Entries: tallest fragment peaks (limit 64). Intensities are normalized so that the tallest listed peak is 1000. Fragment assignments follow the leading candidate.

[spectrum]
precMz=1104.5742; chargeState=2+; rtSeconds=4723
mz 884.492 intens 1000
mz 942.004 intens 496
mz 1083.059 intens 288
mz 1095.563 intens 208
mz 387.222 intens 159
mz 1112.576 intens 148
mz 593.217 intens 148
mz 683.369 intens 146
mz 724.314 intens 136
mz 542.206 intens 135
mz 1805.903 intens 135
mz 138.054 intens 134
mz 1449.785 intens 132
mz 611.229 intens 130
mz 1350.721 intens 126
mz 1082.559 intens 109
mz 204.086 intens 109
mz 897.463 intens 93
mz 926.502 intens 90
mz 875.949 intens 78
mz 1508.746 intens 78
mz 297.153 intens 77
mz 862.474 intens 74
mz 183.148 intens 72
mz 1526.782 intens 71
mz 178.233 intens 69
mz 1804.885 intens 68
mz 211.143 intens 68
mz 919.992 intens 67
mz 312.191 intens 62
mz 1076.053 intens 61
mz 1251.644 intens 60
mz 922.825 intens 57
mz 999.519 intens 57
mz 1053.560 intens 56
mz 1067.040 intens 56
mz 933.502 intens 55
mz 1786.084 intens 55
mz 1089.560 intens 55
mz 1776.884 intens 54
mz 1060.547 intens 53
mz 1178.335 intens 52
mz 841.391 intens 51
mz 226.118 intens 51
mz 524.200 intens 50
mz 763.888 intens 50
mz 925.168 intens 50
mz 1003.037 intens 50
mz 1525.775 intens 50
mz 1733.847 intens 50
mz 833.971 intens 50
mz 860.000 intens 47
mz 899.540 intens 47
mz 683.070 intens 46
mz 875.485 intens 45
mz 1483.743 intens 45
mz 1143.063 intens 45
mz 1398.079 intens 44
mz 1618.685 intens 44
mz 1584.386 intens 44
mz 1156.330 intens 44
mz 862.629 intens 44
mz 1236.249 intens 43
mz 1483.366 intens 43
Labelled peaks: 387.222 -> y4 | 683.369 -> y7 +PQA | 926.502 -> y9 +SR | 1112.576 -> y10 +W | 833.971 -> y15++ | 884.492 -> y16++ +T | 942.004 -> y17++ +D | 999.519 -> y18++ +D | 542.206 -> b5 | 841.391 -> b8 +SIV | 1525.775 -> b13 | 875.949 -> b15++ +PQ | 1251.644 -> y11-NH3 | 1350.721 -> y12-NH3 | 1449.785 -> y13-NH3 | 875.485 -> y16-H2O++ | 524.200 -> b5-H2O | 611.229 -> b6-H2O | 724.314 -> b7-H2O | 1508.746 -> b13-NH3 | 1733.847 -> b15-NH3 | 1804.885 -> b16-NH3 | 1095.563 -> precursor-H2O++ | 183.148 -> int(PI-CO) | 211.143 -> int(PI) | 226.118 -> int(PQ) | 297.153 -> int(PQA) | 312.191 -> int(PIT) | 1526.782 -> b13 iso1 | 1805.903 -> b16-NH3 iso1
Best match: (-17.03)-QVDDTSIVVRWSRPQAPITG, 99%
Chemical formula: C97H154N28O31; Monoisotopic mass: 2207.1335 Da; Protein match: Fibronectin (FN1, P02751); Protein positions: 821-840; Species: Homo sapiens

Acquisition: Sample: Homo sapiens. Experimental condition: material: tumor tissue; clinical group: clear cell renal cell carcinoma; extract: HLA class II peptides (Tü39 and L243 immunoprecipitation). A protease was not used on the sample before the peptides were measured. MS instrument: LTQ Orbitrap | fragmentation: HCD.